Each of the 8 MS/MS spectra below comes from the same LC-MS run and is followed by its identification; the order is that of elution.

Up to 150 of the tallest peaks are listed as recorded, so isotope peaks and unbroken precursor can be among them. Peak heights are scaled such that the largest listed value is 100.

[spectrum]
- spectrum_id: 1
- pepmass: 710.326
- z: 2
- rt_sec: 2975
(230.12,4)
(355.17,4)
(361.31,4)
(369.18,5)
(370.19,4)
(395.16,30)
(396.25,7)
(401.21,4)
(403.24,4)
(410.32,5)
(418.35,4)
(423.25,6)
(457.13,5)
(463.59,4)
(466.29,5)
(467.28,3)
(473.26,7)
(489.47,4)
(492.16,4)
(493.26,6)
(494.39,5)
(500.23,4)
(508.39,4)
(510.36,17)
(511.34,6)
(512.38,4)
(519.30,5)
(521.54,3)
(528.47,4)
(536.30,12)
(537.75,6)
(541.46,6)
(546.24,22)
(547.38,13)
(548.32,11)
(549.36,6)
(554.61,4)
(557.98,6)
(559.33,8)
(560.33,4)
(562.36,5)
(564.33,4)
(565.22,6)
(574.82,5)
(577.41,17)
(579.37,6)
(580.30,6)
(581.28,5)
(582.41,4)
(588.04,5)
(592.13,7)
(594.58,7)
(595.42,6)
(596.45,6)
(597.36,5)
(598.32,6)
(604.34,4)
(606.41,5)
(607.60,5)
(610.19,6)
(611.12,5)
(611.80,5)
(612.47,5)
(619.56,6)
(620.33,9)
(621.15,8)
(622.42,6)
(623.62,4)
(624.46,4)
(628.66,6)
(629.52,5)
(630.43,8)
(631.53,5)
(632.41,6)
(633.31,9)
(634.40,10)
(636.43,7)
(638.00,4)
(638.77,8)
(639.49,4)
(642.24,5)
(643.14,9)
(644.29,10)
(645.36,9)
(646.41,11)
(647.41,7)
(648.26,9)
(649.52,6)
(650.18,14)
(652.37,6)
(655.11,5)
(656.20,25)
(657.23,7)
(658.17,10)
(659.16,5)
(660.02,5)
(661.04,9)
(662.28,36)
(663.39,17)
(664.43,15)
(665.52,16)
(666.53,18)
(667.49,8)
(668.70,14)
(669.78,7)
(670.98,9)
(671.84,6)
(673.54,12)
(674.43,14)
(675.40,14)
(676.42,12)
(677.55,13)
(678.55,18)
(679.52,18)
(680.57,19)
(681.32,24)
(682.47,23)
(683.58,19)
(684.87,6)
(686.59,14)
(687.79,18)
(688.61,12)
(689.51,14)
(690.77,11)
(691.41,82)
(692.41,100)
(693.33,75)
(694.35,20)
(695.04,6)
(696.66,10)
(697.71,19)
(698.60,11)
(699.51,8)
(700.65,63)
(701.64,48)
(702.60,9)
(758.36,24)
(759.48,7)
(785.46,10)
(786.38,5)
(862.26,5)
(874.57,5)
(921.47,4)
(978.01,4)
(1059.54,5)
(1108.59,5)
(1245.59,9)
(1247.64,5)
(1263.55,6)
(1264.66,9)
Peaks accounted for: 500.23 y4; 758.36 y7; 1059.54 y10; 361.31 b1; 418.35 b2; 662.28 b4; 1108.59 b9; 1245.59 b10; 395.16 y3-H2O; 519.30 a3; 634.40 a4; 644.29 y6 or b4-H2O; 663.39 b4 iso1; 759.48 y7 iso1
Peptide matches:
- [TMT6plex]-MGEDNGSSTHR 90%

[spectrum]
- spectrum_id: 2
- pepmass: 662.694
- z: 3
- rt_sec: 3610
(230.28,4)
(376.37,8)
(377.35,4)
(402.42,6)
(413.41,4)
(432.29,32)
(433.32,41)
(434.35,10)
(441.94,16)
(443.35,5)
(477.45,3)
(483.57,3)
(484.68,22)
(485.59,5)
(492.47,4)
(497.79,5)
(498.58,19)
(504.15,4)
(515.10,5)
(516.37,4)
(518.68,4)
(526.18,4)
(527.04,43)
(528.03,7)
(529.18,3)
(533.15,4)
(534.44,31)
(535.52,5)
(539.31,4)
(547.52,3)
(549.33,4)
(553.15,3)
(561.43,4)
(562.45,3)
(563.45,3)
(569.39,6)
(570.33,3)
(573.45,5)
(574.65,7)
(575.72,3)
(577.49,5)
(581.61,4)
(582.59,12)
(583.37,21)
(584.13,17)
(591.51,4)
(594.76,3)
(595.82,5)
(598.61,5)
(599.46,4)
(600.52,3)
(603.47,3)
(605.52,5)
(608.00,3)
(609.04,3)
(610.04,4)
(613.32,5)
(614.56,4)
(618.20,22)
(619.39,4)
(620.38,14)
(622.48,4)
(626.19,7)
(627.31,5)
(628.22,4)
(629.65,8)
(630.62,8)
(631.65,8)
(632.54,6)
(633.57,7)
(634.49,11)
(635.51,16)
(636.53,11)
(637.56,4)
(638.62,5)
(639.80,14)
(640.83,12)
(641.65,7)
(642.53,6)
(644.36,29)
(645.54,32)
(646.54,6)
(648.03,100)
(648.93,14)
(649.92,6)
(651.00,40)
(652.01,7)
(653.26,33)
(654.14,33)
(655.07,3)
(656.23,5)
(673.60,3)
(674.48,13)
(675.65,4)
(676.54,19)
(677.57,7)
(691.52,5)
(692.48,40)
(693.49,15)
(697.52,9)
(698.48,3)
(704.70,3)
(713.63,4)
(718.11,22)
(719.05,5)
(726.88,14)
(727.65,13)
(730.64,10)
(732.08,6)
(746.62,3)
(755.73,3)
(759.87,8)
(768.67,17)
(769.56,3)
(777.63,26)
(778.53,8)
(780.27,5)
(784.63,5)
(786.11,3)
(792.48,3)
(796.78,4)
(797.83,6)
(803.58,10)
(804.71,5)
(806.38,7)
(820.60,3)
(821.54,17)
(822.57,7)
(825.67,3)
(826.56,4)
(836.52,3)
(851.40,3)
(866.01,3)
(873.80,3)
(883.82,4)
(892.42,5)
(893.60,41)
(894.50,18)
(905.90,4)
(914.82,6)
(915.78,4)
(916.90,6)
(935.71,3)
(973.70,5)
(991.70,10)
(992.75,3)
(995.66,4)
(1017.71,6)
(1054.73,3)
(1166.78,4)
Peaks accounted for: 376.37 y1; 433.32 y2; 534.44 y3; 635.51 y4; 692.48 y5; 821.54 y6; 991.70 y8; 645.54 y11++; 539.31 b3; 697.52 b5; 441.94 b7++; 995.66 b8; 498.58 b8++; 527.04 b9++; 583.37 b10++; 648.03 b11++; 676.54 b12++; 726.88 b13++; 777.63 b14++; 674.48 y5-H2O; 803.58 y6-H2O; 718.11 b13-H2O++; 768.67 b14-H2O++; 434.35 y2 iso1; 535.52 y3 iso1; 675.65 y5-H2O iso1; 693.49 y5 iso1; 698.48 b5 iso1; 804.71 y6-H2O iso1; 822.57 y6 iso1; 992.75 y8 iso1
Peptide matches:
- [TMT6plex]-GDHSAQGLGLEGTTGK[TMT6plex] 99%

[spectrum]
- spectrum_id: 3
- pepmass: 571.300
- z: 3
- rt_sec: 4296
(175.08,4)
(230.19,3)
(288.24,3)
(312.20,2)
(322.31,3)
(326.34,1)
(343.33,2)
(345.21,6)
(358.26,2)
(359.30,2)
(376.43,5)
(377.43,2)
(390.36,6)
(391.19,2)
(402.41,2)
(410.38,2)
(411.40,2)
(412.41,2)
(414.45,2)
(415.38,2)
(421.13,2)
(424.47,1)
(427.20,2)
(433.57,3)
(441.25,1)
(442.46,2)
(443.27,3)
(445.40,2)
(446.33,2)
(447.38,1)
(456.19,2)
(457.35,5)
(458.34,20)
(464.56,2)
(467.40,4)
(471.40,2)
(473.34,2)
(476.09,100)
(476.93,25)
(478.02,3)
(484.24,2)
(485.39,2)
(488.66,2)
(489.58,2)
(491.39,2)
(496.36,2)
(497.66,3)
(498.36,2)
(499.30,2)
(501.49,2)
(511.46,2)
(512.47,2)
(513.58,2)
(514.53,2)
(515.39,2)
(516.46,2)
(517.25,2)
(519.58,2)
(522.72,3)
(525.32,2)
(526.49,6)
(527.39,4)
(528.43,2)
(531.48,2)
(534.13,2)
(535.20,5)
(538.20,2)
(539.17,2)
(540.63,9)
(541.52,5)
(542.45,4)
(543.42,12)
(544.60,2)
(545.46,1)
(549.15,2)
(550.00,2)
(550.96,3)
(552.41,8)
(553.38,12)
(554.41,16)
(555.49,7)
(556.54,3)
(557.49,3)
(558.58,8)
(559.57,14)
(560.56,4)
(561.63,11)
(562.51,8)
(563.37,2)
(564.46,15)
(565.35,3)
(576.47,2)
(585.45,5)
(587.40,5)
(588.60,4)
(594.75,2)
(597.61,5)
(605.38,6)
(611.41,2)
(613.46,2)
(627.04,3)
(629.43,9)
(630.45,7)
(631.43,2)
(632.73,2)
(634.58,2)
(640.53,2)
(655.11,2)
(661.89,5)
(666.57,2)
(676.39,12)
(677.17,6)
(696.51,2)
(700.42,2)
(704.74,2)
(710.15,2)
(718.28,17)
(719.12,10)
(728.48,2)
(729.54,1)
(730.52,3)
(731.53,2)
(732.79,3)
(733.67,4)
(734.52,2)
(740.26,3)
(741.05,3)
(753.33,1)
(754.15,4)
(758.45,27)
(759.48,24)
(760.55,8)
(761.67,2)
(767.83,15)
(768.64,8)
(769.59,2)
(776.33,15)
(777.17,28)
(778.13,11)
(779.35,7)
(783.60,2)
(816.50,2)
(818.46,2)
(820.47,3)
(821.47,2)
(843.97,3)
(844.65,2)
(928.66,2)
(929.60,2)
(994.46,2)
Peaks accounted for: 175.08 y1; 605.38 y5; 718.28 y6; 554.41 b8++; 458.34 y8-H2O++; 719.12 y6 iso1
Peptide matches:
- [TMT6plex]-SSDFLSQLNTSQR 90%

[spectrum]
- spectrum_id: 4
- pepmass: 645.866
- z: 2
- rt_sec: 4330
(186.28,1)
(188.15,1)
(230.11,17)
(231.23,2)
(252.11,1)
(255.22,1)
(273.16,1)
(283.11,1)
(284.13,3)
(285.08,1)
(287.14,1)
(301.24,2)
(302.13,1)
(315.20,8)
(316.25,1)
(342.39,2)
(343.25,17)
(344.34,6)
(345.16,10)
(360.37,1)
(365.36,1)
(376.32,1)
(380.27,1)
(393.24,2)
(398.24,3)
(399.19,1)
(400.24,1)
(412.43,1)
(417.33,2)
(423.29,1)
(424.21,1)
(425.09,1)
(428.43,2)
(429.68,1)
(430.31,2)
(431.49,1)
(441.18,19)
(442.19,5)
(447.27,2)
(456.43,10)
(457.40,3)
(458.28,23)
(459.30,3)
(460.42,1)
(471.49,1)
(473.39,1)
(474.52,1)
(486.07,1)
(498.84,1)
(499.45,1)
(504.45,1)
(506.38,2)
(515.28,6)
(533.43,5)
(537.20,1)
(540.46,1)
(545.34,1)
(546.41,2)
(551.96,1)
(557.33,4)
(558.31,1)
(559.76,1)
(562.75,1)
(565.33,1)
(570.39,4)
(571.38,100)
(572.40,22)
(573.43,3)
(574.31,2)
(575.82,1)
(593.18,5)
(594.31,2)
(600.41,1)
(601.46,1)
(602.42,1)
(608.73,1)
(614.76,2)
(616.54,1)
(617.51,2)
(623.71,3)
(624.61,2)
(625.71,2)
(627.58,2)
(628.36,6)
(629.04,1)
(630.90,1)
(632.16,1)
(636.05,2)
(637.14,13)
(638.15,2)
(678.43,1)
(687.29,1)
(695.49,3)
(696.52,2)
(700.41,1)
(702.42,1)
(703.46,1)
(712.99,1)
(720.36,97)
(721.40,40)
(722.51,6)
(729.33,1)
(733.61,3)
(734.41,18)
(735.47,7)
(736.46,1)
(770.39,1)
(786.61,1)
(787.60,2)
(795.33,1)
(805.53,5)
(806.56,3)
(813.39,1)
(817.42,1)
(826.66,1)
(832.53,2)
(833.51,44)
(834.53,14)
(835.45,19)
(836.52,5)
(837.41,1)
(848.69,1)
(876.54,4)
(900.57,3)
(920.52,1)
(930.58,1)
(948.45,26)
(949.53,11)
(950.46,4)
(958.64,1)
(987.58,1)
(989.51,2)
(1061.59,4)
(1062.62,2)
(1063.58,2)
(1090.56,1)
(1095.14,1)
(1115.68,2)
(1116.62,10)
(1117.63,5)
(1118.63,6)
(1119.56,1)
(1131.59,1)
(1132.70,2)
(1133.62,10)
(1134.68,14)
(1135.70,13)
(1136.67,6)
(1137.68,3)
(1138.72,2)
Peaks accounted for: 458.28 y4; 230.11 y4++; 557.33 y5; 720.36 y6; 835.45 y7; 948.45 y8; 343.25 b1; 456.43 b2; 571.38 b3; 734.41 b4; 833.51 b5; 1116.62 b8; 441.18 y4-NH3; 315.20 a1; 805.53 a5; 637.14 precursor-H2O++; 442.19 y4-NH3 iso1; 457.40 b2 iso1; 459.30 y4 iso1; 558.31 y5 iso1; 572.40 b3 iso1; 721.40 y6 iso1; 735.47 b4 iso1; 834.53 b5 iso1; 836.52 y7 iso1; 949.53 y8 iso1; 1117.63 b8 iso1
Peptide matches:
- [TMT6plex]-IIDYVPGER 99%

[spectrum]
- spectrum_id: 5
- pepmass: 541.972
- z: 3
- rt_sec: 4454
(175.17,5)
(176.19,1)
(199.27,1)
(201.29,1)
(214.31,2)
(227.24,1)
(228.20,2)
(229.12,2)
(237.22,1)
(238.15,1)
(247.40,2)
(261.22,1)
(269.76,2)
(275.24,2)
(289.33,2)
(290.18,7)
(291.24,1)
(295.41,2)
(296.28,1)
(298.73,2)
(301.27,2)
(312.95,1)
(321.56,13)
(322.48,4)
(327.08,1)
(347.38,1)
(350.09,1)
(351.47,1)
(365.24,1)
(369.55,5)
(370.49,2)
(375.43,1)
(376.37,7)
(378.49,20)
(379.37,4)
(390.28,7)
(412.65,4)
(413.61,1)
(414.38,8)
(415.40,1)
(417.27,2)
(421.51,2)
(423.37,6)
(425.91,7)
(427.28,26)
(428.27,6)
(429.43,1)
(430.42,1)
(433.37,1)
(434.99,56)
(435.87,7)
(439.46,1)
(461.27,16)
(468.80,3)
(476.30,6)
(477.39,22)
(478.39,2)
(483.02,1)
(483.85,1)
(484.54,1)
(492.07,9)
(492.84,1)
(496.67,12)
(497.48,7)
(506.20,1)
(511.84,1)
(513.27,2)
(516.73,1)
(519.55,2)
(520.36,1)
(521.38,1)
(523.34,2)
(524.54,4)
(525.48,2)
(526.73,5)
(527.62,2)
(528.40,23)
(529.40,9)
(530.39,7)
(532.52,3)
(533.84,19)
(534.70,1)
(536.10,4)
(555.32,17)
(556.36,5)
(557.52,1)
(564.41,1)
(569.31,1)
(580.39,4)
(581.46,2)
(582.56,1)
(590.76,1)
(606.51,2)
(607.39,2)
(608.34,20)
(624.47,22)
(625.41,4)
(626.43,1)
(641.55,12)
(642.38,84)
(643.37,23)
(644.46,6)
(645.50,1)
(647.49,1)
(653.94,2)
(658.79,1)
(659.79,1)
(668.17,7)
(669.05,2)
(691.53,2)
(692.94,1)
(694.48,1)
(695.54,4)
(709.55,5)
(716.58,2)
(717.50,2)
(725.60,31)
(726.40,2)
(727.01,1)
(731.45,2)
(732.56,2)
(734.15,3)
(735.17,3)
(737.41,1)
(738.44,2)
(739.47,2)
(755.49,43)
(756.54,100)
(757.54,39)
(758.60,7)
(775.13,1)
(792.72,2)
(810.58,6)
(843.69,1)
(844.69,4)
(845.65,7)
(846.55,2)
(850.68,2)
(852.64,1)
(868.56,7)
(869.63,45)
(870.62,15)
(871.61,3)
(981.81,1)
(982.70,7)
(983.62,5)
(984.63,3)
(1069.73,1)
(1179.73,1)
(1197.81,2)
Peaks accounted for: 175.17 y1; 290.18 y2; 427.28 y3; 555.32 y4; 642.38 y5; 755.49 y6; 378.49 y6++; 868.56 y7; 434.99 y7++; 301.27 b1; 414.38 b2; 528.40 b3; 641.55 b4; 756.54 b5; 869.63 b6; 982.70 b7; 492.07 b7++; 1197.81 b9; 725.60 b11++; 624.47 b4-NH3; 321.56 b4++ or y5++; 415.40 b2 iso1; 428.27 y3 iso1; 529.40 b3 iso1; 556.36 y4 iso1; 643.37 y5 iso1; 757.54 b5 iso1; 870.62 b6 iso1
Peptide matches:
- [TMT6plex]-ALNLDILSQHDR 99%

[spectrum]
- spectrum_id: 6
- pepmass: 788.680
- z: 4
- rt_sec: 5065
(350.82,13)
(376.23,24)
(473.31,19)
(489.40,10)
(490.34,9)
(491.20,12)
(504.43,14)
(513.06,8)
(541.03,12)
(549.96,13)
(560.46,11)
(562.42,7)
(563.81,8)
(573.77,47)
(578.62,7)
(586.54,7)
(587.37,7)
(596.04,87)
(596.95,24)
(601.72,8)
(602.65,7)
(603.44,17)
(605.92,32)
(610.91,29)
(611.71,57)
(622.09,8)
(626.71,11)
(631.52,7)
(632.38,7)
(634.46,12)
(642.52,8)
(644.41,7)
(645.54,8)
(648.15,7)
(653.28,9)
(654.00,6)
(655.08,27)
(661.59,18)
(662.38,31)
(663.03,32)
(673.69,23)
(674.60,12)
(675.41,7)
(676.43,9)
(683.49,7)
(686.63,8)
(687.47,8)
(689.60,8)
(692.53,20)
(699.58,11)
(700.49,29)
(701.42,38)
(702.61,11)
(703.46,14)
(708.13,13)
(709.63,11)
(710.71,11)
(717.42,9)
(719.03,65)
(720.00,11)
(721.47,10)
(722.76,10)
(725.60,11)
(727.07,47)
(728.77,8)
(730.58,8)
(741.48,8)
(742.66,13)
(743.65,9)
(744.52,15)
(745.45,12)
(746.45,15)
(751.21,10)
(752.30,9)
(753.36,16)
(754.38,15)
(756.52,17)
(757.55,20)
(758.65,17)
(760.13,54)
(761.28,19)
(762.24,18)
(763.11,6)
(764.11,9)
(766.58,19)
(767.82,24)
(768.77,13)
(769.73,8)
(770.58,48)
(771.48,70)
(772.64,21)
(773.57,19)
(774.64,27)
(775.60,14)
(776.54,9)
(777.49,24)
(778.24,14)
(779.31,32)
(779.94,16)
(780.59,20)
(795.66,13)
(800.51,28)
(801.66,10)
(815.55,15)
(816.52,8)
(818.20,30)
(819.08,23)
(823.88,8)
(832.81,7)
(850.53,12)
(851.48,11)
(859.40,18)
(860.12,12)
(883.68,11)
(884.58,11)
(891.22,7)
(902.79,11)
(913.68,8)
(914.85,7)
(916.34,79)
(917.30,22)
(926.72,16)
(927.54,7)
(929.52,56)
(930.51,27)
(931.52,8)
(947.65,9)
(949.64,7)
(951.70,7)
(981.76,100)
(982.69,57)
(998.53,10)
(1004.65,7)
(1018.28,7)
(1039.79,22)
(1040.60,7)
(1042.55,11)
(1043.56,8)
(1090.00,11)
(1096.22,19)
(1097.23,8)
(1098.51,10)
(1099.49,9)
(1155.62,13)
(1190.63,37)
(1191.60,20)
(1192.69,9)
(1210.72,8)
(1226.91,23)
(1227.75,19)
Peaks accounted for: 376.23 y1; 504.43 y2; 603.44 y3; 700.49 y4; 815.55 y5; 1190.63 y8; 596.04 y8++; 654.00 b10++; 795.66 b13++; 823.88 b14++; 573.77 b15+++; 916.34 b16++; 981.76 b17++; 1226.91 b21++; 683.49 y4-NH3; 816.52 y5 iso1; 1191.60 y8 iso1
Peptide matches:
- [TMT6plex]-VLVAYHEAGHALVGALMPDYDPVQK[TMT6plex] 99%

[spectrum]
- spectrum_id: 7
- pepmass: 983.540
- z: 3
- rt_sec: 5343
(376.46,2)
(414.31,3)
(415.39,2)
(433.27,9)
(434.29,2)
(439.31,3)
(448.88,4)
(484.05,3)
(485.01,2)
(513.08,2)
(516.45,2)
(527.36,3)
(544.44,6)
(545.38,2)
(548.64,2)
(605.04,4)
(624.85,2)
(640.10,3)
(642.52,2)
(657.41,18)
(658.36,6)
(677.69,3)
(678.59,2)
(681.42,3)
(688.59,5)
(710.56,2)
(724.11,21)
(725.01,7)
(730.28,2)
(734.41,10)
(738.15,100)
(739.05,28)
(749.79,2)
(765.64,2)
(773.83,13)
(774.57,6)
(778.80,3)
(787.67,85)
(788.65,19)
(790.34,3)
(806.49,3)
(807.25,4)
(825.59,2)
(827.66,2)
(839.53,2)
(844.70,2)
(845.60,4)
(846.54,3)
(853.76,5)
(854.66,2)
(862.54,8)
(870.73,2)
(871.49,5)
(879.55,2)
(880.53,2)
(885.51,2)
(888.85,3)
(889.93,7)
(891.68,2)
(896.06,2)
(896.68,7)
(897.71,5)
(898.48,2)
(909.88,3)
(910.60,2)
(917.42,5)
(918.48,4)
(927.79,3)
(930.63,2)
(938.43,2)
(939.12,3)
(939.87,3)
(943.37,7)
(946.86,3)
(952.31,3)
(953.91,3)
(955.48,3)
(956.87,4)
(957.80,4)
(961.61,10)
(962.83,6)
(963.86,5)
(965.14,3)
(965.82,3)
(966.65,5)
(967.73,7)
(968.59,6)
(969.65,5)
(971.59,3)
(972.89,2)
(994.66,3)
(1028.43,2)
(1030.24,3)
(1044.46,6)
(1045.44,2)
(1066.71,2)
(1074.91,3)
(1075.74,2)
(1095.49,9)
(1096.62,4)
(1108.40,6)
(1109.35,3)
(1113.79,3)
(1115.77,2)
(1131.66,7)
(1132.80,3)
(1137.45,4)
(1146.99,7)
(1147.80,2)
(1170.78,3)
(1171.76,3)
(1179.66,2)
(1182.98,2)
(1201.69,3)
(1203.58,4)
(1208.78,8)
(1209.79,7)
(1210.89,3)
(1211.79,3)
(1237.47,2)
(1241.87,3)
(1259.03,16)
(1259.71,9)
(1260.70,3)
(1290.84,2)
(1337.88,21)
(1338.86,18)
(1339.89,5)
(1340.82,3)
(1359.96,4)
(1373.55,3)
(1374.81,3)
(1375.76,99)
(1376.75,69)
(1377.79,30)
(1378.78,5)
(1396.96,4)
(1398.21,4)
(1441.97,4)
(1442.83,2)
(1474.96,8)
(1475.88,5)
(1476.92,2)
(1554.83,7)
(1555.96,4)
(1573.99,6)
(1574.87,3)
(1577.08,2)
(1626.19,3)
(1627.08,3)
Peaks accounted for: 376.46 y1; 433.27 y2; 734.41 y5; 862.54 y6; 961.61 y7; 1131.66 y9; 1375.76 y11; 544.44 b3; 657.41 b4; 825.59 b6; 896.68 b7; 967.73 b8; 1095.49 b9; 1208.78 b10; 1337.88 b11; 1573.99 b13; 787.67 b13++; 1259.03 b22++; 738.15 y12++ or b12++; 434.29 y2 iso1; 545.38 b3 iso1; 658.36 b4 iso1; 897.71 b7 iso1; 968.59 b8 iso1; 1096.62 b9 iso1; 1132.80 y9 iso1; 1209.79 b10 iso1; 1338.86 b11 iso1; 1376.75 y11 iso1; 1574.87 b13 iso1
Peptide matches:
- [TMT6plex]-AGWLPAAAQIEHVPFGLVQGEDGK[TMT6plex] 99%

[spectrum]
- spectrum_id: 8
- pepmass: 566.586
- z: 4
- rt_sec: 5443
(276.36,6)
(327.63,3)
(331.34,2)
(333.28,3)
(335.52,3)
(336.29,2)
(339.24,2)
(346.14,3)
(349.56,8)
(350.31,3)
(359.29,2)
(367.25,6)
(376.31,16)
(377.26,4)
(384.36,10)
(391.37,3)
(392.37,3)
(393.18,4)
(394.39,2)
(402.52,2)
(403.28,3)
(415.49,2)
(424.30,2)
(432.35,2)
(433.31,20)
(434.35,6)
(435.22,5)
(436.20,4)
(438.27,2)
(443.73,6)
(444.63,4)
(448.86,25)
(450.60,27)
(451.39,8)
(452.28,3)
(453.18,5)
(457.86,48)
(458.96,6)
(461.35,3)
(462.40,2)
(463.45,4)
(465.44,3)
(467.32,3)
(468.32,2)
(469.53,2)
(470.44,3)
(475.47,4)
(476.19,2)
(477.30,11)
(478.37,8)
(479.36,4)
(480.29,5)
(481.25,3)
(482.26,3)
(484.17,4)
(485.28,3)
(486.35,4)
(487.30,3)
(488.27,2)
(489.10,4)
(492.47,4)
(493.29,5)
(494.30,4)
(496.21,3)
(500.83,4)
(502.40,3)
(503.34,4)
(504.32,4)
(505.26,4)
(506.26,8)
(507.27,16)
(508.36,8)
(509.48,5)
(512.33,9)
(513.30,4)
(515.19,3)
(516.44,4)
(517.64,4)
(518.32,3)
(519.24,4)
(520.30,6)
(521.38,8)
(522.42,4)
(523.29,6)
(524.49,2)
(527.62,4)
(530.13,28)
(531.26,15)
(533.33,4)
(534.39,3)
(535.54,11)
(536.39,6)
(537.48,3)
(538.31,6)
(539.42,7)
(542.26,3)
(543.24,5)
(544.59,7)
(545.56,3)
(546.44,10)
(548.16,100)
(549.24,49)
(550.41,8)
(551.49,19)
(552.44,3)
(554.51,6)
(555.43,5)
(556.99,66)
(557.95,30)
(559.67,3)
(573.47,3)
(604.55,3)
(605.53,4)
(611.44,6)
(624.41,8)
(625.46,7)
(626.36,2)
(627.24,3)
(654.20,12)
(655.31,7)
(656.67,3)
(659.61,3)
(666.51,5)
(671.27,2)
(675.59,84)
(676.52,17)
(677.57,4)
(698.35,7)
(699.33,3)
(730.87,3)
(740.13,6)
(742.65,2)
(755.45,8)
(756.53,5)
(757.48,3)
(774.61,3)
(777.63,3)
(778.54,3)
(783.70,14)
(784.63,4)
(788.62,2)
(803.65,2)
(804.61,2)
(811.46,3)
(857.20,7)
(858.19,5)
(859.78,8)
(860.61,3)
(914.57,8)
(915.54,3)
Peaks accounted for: 376.31 y1; 433.31 y2; 546.44 y3; 675.59 y10++; 783.70 y12++; 367.25 b1; 551.49 b3; 914.57 b6; 457.86 b6++; 556.99 b8++; 859.78 b13++; 548.16 b8-H2O++; 377.26 y1 iso1; 434.35 y2 iso1; 552.44 b3 iso1; 915.54 b6 iso1
Peptide matches:
- [TMT6plex]-HLAFSEPTILHELLGK[TMT6plex] 99%

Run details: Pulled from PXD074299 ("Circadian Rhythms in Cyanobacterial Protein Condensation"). Source species: Synechococcus elongatus PCC 7942 = FACHB-805. Experimental condition: strain: PCC 7942; time: dawn; extract: soluble supernatant fraction. Enzymatic digestion was performed using trypsin. For these measurements the instrument was Orbitrap Fusion Lumos and fragmentation was done by CID. Expect fragment mass errors of up to 0.5 m/z.